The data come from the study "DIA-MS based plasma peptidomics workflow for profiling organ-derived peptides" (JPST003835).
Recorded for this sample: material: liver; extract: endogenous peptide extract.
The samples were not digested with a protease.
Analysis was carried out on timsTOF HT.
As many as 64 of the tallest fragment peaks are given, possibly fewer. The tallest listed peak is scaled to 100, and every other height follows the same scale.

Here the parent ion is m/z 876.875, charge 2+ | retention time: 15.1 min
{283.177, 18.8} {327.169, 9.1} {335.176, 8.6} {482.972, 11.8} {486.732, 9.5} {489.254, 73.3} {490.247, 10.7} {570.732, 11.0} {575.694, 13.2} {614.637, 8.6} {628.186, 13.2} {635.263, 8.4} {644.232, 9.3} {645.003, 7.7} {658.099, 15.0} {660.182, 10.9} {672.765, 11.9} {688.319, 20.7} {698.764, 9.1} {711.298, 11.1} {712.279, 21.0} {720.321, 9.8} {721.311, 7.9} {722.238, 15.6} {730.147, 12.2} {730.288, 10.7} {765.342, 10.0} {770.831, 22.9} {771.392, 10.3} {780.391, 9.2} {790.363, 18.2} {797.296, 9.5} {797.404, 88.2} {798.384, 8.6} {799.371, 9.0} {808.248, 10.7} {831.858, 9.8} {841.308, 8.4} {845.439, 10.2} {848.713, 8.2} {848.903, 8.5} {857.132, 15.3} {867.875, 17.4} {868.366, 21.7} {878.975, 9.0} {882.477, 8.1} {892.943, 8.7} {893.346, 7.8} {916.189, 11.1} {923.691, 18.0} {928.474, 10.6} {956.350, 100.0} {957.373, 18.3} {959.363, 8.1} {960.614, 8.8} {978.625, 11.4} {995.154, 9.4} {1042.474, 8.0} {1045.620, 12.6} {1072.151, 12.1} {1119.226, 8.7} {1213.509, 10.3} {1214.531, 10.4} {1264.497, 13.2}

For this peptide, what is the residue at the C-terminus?
G, glycine.

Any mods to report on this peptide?
Nope.

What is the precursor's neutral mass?
1751.735 Da, where the mass equals 2 times (m/z − 1.00728).

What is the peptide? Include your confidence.
PDTPEGDEDPPNPGKMG (99%)

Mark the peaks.
283.177 (int. PGK); 335.176 (y3); 489.254 (y5); 711.298 (y14-H2O++); 712.279 (b7); 720.321 (y14++); 770.831 (y15++); 797.404 (y8); 841.308 (b8); 867.875 (parent-H2O++); 868.366 (parent-NH3++); 956.350 (b9); 1213.509 (y12); 1264.497 (b12)